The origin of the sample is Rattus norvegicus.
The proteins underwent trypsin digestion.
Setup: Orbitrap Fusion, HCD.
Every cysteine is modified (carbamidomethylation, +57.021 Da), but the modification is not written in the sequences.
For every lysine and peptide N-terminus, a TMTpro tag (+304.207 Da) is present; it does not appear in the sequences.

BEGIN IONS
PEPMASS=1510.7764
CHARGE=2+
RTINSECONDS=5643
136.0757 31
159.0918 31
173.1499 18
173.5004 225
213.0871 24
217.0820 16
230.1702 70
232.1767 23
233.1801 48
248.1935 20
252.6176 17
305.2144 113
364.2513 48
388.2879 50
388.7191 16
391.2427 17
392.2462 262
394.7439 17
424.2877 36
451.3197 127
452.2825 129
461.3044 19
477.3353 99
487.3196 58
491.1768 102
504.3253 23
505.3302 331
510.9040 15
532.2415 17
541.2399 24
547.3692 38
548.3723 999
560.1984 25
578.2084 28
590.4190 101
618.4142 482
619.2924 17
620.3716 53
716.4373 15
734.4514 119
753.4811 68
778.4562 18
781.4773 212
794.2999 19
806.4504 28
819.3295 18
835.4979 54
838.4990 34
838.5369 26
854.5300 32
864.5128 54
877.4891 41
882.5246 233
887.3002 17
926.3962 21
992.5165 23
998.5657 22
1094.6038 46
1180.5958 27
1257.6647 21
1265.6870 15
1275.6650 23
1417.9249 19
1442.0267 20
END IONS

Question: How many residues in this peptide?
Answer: Peptide length = 20 residues.

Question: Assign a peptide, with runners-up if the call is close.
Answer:
  SLIYTPDYDSFSLDTYTWPK (prob. 99%)

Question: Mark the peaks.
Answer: 136.0757 is imm(Y), 159.0918 is imm(W), 213.0871 is internal PD, 217.0820 is internal DT, 305.2144 is intact tag, 364.2513 is a1, 392.2462 is b1, 451.3197 is y1, 477.3353 is a2, 487.3196 is b2-H2O, 491.1768 is internal PDYD, 505.3302 is b2, 548.3723 is y2, 578.2084 is internal PDYDS, 590.4190 is a3, 618.4142 is b3, 716.4373 is y3-H2O, 734.4514 is y3, 753.4811 is a4, 781.4773 is b4, 835.4979 is y4, 854.5300 is a5, 864.5128 is b5-H2O, 882.5246 is b5, 998.5657 is y5, 1094.6038 is b7, 1257.6647 is b8

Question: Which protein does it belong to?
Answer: Malic enzyme (Me3, A0A0G2K4C6), residues 631 to 650 (shared; other genes: 1).

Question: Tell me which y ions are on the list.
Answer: y1, y2, y3, y4 and y5.